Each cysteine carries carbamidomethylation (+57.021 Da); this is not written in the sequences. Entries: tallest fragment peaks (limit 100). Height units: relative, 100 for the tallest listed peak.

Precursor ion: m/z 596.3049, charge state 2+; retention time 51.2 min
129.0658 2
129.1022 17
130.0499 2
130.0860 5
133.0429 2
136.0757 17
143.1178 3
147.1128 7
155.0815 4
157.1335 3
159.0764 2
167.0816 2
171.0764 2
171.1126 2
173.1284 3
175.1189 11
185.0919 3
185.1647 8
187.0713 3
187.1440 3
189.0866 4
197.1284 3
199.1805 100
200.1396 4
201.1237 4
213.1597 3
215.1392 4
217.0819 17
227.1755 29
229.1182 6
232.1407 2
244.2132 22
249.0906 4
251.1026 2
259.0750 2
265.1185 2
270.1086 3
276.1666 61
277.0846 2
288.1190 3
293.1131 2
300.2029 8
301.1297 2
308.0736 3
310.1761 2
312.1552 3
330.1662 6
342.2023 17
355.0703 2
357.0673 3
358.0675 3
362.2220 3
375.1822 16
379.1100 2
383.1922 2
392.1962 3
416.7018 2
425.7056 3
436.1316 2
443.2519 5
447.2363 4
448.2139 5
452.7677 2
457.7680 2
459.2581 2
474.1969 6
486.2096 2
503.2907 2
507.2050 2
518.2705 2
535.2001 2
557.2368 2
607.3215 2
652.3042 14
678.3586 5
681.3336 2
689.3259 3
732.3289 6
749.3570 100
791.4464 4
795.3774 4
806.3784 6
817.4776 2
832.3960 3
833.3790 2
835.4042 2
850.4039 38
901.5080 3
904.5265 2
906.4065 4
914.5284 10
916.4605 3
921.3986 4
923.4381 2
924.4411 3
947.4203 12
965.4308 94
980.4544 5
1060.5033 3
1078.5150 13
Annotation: 175.1189 is y1 +R, 276.1666 is y2 +T, 448.2139 is y4 +GD, 652.3042 is y6 +GF, 749.3570 is y7 +P, 375.1822 is y7++, 850.4039 is y8 +T, 425.7056 is y8++, 965.4308 is y9 +D, 1078.5150 is y10 +I, 227.1755 is b2 +II, 342.2023 is b3 +D, 443.2519 is b4 +T, 732.3289 is y7-NH3, 832.3960 is y8-H2O, 833.3790 is y8-NH3, 416.7018 is y8-H2O++, 947.4203 is y9-H2O, 1060.5033 is y10-H2O, 199.1805 is a2, 155.0815 is internal PG, 189.0866 is internal DT-CO, 201.1237 is internal ID-CO, 217.0819 is internal DT, 229.1182 is internal ID, 312.1552 is internal IDT-H2O, 330.1662 is internal IDT, 474.1969 is internal PGFGD
Rank 1: IIDTPGFGDTR
Chance of being right: 99%
Alternative assignments: none
Monoisotopic mass: 1190.5932 Da
Mass error: +1.8 ppm
Bond coverage: 8 of 10
Observed mass: 1190.595 Da
Order taken from the database: G6-F7, G8-D9

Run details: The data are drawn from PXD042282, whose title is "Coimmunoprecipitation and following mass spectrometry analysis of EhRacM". Organism: Entamoeba histolytica HM-1:IMSS. The sample: strain: HM-1:IMSS; material: trophozoites; genotype: HA-EhRacM overexpression; treatment: DSP crosslinking; medium: BIS medium; extract: anti-HA co-immunoprecipitation eluate. Protease used: trypsin. Spectra from Orbitrap Fusion Lumos.